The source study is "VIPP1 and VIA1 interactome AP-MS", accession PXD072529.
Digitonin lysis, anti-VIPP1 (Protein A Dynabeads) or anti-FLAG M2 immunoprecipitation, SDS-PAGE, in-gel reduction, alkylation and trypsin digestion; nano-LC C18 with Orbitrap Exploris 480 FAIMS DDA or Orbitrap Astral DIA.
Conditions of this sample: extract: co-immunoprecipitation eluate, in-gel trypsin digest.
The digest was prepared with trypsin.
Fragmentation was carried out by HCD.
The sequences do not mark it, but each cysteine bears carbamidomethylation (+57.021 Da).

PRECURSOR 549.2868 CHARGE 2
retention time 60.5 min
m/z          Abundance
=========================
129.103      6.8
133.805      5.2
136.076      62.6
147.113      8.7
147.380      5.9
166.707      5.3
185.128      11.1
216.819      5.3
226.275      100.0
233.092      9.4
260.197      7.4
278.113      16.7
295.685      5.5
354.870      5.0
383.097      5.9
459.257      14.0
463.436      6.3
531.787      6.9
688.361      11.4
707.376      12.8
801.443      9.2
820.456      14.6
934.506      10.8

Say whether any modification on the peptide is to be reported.
No, none to report.

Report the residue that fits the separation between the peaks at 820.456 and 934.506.
The match is asparagine (N): gap 114.050, residue mass 114.043.

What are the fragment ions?
y1+ +K (147.113); y2+ +I (260.197); y6+ (707.376); y7+ +L (820.456); y8+ +N (934.506); b2+ +YN (278.113); y1-H2O+ (129.103); imm Y (136.076)

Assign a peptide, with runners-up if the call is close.
YNLTNTMIK
Estimated confidence: near certain, 99%